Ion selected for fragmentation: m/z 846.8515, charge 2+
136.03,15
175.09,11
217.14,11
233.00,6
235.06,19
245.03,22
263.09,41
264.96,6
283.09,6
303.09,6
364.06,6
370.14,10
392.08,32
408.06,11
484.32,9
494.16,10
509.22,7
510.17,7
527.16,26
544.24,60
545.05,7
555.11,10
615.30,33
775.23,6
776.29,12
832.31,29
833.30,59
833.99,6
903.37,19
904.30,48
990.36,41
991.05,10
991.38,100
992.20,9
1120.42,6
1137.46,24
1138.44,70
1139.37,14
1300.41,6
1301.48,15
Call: not identified
Precursor neutral mass: 1691.688 Da

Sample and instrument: The protease here was trypsin. Ion dissociation was performed by HCD. Fragment m/z values are accurate only to about 0.5.